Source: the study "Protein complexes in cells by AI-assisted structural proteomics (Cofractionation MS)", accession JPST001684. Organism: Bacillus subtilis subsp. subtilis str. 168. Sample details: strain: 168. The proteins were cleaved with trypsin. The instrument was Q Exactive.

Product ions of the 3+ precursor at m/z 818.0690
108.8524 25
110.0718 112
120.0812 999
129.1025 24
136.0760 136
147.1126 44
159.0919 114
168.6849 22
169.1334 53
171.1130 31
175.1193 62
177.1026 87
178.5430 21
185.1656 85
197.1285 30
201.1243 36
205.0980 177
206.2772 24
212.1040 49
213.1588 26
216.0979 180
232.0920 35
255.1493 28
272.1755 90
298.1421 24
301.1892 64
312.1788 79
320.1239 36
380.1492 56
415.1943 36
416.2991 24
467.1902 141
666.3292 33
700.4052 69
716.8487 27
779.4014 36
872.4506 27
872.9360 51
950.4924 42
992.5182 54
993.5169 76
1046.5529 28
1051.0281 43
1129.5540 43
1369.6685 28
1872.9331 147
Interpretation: FGFDIEDDDIRNEVLEELRK
How sure: very likely
Modifications: none
Molecular formula: C107H166N28O38
Calculated monoisotopic mass: 2451.1918 Da
Protein match: 5-amino-6-(5-phospho-D-ribitylamino)uracil phosphatase YcsE (ycsE, P42962)
Protein positions: 135-154
Species: Bacillus subtilis
Neutral mass: 2451.185 Da
Fragment annotation: imm F = 120.0812, y1-H2O = 129.1025, y1 = 147.1126, a2 = 177.1026, int(VL-CO) = 185.1656, b2 = 205.0980, int(VL) = 213.1588, int(GFD) = 320.1239, y3 = 416.2991, b4 = 467.1902, y14++ = 872.4506, y16++ = 993.5169, y17++ = 1051.0281, y15 = 1872.9331